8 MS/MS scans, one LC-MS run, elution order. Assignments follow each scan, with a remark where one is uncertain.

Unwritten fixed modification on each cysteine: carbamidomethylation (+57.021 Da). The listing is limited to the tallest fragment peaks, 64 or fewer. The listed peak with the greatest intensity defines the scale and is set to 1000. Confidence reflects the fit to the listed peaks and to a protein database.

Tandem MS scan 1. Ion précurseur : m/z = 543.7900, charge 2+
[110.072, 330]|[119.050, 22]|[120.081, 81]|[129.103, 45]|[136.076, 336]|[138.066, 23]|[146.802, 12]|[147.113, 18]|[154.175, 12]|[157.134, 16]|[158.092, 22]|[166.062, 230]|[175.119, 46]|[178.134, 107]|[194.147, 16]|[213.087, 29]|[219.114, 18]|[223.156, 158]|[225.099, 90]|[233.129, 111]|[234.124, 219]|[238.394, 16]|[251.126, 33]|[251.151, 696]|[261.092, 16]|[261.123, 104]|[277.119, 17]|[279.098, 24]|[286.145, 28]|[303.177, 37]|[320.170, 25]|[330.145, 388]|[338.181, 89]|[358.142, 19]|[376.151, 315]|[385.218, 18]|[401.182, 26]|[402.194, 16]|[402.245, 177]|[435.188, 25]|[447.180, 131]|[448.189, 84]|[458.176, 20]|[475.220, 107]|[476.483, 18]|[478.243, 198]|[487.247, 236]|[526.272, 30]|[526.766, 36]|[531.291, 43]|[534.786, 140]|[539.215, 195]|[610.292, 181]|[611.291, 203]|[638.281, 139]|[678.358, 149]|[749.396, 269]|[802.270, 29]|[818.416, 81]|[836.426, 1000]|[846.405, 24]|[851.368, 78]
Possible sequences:
  LHSAFEVGAR	0.99
Chemical formula: C48H75N15O14
Matched intensity: 53%
Labelled peaks: 836.426 y_8; 251.151 b_2; 110.072 imm(H); 749.396 y_7; 487.247 y_9^2; 478.243 y_9-H2O^2; 402.245 y_4; 223.156 a_2; 678.358 y_6; 534.786 parent-H2O^2; 225.099 int(HS); 338.181 b_3; 818.416 y_8-H2O; 120.081 imm(F); 175.119 y_1; 531.291 y_5; 303.177 y_3; 435.188 int(SAFE); 320.170 b_3-H2O; 158.092 y_1-NH3; 219.114 int(AF); 385.218 y_4-NH3; 277.119 int(FE)

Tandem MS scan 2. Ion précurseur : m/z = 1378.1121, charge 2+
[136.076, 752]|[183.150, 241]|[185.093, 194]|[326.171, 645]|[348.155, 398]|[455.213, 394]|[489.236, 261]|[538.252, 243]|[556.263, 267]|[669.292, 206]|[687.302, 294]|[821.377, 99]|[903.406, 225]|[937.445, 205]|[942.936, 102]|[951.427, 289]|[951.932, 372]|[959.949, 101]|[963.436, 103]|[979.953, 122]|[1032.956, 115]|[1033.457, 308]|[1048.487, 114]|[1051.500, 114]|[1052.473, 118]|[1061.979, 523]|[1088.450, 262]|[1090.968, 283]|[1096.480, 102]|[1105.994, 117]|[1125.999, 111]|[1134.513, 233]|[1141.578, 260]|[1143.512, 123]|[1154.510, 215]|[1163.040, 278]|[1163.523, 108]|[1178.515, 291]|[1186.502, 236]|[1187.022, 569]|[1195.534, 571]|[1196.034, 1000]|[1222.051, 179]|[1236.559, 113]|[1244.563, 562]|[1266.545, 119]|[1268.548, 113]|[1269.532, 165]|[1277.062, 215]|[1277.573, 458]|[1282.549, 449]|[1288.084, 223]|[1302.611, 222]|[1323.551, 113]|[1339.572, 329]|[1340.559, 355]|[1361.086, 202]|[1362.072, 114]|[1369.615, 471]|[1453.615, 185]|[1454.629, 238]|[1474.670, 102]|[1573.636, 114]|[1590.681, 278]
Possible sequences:
  TTYPIDETMIHNGPPHNSNFGYSY	0.90
Chemical formula: C123H171N31O40S
Matched intensity: 59%
Labelled peaks: 1196.034 y_21^2 iso1; 136.076 imm(Y); 326.171 int(PID); 1195.534 y_21^2; 1187.022 y_21-NH3^2; 1369.615 parent-NH3^2; 1277.573 y_22^2 iso1; 1282.549 y_11; 348.155 b_3-H2O; 455.213 int(PIDE); 951.932 b_17-NH3^2 iso1; 1339.572 y_12; 687.302 int(PIDETM); 951.427 b_17-NH3^2; 1590.681 y_14; 556.263 int(PIDET); 1088.450 y_9; 489.236 int(YPID); 1454.629 y_13 iso1; 903.406 b_8-H2O; 1302.611 b_11; 1277.062 y_22^2; 185.093 b_2-H2O; 1453.615 y_13; 1052.473 b_9; 1032.956 y_18^2; 1051.500 b_19-H2O^2; 1573.636 y_14-NH3; 1268.548 y_22-NH3^2; 959.949 b_17^2

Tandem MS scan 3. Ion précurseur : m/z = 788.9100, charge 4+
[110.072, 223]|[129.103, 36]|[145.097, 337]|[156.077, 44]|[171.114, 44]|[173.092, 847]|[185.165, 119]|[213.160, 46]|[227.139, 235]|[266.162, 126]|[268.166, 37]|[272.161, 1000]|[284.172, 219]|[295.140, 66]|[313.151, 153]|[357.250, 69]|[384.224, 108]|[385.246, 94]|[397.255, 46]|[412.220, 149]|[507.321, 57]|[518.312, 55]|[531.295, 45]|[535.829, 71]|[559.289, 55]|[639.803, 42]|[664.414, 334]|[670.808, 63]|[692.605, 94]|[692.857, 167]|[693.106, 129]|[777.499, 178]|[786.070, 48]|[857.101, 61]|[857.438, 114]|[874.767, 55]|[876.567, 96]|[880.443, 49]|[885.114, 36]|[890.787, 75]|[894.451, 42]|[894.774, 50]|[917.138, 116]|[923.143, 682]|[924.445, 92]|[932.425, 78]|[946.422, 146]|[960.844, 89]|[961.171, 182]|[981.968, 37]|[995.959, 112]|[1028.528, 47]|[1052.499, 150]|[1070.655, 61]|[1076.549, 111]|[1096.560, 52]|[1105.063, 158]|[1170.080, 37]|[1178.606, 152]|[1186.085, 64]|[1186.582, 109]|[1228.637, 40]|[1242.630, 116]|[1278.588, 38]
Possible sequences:
  TAVIPTN[Deamidated]VFGPHDNFNIEDGHVLPGLIHK	0.95
Chemical formula: C144H218N38O42
Matched intensity: 58%
Labelled peaks: 272.161 b_3; 173.092 b_2; 145.097 a_2; 664.414 y_6; 110.072 imm(H); 284.172 y_2; 961.171 y_26^3; 777.499 y_7; 1105.063 y_20^2; 1178.606 y_21^2; 266.162 y_2-H2O; 185.165 int(VI-CO); 857.438 y_23^3; 1076.549 y_19^2; 876.567 y_8; 385.246 b_4; 535.829 y_10^2; 357.250 a_4; 1070.655 y_10; 507.321 y_9^2; 518.312 int(PGLIH); 1096.560 y_20-NH3^2; 786.070 y_21^3; 213.160 int(VI); 397.255 y_3; 171.114 int(AV); 1170.080 y_21-NH3^2; 268.166 int(LPG); 129.103 y_1-H2O

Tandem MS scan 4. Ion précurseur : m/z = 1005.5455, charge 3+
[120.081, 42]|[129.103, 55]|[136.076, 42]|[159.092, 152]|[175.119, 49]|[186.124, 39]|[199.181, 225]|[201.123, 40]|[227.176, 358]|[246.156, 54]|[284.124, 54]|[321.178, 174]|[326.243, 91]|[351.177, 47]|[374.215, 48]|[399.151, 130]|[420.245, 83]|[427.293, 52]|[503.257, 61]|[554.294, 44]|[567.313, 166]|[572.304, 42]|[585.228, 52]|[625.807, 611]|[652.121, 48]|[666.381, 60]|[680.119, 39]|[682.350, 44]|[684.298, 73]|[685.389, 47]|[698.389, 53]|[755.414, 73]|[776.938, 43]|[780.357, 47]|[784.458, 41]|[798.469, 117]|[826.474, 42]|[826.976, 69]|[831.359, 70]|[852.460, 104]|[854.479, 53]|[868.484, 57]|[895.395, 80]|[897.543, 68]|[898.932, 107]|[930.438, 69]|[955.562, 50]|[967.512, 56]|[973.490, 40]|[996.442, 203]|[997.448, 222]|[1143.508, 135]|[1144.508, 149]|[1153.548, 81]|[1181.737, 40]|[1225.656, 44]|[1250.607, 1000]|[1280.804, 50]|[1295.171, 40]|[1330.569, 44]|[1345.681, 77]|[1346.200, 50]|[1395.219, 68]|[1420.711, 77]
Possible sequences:
  [Carbamyl]-GSGLVGKAIQKVVADGAGLPGEDWVFVSSK	0.70
  GSGLVGK[Carbamyl]AIQKVVADGAGLPGEDWVFVSSK	0.20
Labelled peaks (first sequence): 1250.607 y_11; 625.807 y_11^2; 321.178 y_3; 567.313 y_5; 159.092 imm(W); 399.151 int(PGED); 852.460 y_7; 420.245 y_4; 1153.548 y_10; 1345.681 y_12-H2O; 1420.711 y_13; 684.298 int(PGEDWV); 666.381 y_6; 129.103 y_1-H2O; 284.124 int(PGE); 585.228 int(PGEDW); 682.350 y_12^2; 120.081 imm(F); 826.474 b_9; 186.124 int(GK)

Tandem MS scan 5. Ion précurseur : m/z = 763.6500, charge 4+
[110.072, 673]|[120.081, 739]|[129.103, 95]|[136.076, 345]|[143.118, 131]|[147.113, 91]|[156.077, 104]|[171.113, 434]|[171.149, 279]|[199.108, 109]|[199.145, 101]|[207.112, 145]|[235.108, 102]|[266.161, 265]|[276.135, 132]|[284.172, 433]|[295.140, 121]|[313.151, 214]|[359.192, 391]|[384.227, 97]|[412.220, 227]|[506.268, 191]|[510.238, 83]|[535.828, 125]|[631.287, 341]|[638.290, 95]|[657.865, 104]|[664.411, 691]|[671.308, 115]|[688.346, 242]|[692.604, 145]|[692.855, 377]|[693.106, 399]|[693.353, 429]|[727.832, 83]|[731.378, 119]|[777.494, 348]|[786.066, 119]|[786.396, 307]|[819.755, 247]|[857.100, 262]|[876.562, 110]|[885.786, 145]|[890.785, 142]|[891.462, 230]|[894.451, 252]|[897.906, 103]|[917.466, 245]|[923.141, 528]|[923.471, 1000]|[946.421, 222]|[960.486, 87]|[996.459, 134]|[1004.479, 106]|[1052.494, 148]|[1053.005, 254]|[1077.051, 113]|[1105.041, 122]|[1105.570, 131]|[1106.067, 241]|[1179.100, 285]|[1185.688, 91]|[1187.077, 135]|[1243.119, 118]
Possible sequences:
  AVIPTNVFGPHDNFN[Deamidated]IEDGHVLPGLIHK	0.55
  AVIPTNVFGPHDN[Deamidated]FNIEDGHVLPGLIHK	0.45
Labelled peaks (first sequence): 923.471 b_26^3; 120.081 imm(F); 664.411 y_6; 110.072 imm(H); 171.113 b_2; 284.172 y_2; 693.353 y_25^4 iso2; 693.106 y_25^4 iso1; 692.855 y_25^4; 777.494 y_7; 786.396 y_21^3; 1179.100 y_21^2; 266.161 y_2-H2O; 1106.067 y_20^2 iso1; 412.220 int(PTNV); 313.151 int(PTN); 885.786 b_25^3; 1105.570 y_20^2; 143.118 a_2; 535.828 y_10^2; 295.140 int(PTN-H2O); 1243.119 b_23^2; 1077.051 y_19^2; 876.562 y_8; 199.108 int(PT); 657.865 y_12^2; 129.103 y_1-H2O; 147.113 y_1; 1185.688 y_11

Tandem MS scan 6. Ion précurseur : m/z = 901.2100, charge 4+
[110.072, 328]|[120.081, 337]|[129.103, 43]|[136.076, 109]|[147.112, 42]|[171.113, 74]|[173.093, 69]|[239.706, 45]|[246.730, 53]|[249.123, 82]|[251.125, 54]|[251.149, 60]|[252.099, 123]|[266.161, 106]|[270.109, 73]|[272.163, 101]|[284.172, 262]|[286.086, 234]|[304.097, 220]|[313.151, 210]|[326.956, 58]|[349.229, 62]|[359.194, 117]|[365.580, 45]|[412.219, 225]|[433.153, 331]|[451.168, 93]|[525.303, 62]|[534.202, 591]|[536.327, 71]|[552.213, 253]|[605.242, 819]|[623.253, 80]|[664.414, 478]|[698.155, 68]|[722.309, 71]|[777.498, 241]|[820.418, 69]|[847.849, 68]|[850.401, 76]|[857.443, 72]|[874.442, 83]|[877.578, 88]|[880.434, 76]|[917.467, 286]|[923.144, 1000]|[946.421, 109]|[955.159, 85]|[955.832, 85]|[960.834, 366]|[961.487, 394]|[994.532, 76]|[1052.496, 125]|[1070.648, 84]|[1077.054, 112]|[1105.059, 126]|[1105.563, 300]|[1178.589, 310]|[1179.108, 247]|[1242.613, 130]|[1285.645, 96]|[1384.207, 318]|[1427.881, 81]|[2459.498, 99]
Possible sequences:
  [Acetyl]-CTFTAVIPTNVFGPHDNFNIEDGHVLPGLIHK	0.90
Chemical formula: C164H245N43O47S
Matched intensity: 70%
Labelled peaks: 923.144 y_25^3; 605.242 b_5-H2O; 534.202 b_4-H2O; 664.414 y_6; 960.834 y_26^3; 120.081 imm(F); 433.153 b_3-H2O; 110.072 imm(H); 1384.207 y_25^2; 1178.589 y_21^2; 1105.563 y_20^2 iso1; 284.172 y_2; 552.213 b_4; 777.498 y_7; 286.086 b_2-H2O; 412.219 int(PTNV); 304.097 b_2; 313.151 int(PTN); 1105.059 y_20^2; 266.161 y_2-H2O; 272.163 int(TAV); 451.168 b_3; 1070.648 y_10; 249.123 int(TF); 623.253 b_5; 171.113 int(AV); 722.309 b_6; 173.093 int(TA); 251.149 int(IH); 129.103 y_1-H2O; 147.112 y_1

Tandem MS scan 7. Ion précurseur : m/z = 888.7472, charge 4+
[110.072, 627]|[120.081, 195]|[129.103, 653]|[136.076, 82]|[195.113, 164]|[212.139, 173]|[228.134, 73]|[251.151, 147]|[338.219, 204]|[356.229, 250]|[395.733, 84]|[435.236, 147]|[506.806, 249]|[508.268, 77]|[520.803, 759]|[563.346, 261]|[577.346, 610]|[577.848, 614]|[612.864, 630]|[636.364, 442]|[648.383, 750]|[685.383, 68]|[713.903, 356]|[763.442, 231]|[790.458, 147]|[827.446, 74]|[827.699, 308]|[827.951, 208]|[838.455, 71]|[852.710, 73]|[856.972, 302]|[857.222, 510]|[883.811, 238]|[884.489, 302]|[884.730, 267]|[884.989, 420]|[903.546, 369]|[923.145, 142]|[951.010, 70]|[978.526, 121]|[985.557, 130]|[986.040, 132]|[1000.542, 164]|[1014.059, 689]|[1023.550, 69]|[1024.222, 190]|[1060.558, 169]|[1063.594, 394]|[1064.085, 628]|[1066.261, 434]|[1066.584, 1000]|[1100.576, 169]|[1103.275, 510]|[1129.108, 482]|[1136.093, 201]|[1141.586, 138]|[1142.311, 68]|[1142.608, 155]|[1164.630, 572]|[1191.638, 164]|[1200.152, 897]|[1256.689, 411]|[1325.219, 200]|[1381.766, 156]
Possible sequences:
  KVQPTHVIHLAAMVGGLFRNIKYNLDFWRK	0.90
Chemical formula: C166H259N47O38S
Matched intensity: 65%
Labelled peaks: 1200.152 y_20^2; 520.803 b_9^2; 648.383 b_12^2; 1014.059 y_16^2; 129.103 y_1-H2O; 612.864 b_11^2; 110.072 imm(H); 577.848 b_10^2 iso1; 577.346 b_10^2; 1164.630 y_19^2; 1129.108 y_18^2; 636.364 y_4; 1066.261 y_27^3; 1256.689 y_21^2; 1063.594 y_17^2; 903.546 b_8; 713.903 b_13^2; 884.489 parent-NH3^4; 356.229 b_3; 883.811 y_22^3; 763.442 b_14^2; 338.219 b_3-H2O; 1325.219 y_22^2; 120.081 imm(F); 1191.638 y_20-NH3^2; 1381.766 y_23^2; 251.151 int(IH); 435.236 int(PTHV); 790.458 b_7; 1141.586 y_8; 985.557 y_15^2; 978.526 y_7; 395.733 b_7^2; 136.076 imm(Y); 228.134 int(VQ); 685.383 int(PTHVIH)

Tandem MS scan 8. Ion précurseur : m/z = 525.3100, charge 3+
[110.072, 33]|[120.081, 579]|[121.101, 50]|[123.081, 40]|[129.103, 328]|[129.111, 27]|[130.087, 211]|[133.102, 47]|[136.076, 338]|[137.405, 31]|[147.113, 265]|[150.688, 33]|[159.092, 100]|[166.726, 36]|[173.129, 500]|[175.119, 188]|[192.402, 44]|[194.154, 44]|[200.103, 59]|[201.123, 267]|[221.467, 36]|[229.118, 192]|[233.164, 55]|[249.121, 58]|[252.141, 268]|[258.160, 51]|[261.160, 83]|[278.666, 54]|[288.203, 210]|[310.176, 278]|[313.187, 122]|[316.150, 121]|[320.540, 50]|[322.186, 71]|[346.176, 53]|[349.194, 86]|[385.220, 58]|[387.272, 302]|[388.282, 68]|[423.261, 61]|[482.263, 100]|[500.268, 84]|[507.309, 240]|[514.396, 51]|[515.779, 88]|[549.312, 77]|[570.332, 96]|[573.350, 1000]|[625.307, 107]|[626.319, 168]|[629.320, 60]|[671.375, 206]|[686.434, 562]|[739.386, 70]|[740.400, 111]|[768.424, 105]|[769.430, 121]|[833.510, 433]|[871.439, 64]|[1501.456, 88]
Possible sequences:
  SLDLAQLFIWVLR	0.99
Chemical formula: C76H120N18O18
Matched intensity: 54%
Labelled peaks: 573.350 y_4; 120.081 imm(F); 686.434 y_5; 173.129 a_2; 833.510 y_6; 387.272 y_3; 201.123 b_2; 288.203 y_2; 229.118 int(LD); 175.119 y_1; 313.187 int(LAQ); 316.150 b_3; 482.263 b_5-H2O; 159.092 imm(W); 500.268 b_5; 261.160 int(LF); 200.103 int(AQ); 233.164 int(LF-CO); 278.666 y_4-NH3^2

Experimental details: The material is from Homo sapiens. Spectra were acquired by HCD fragmentation.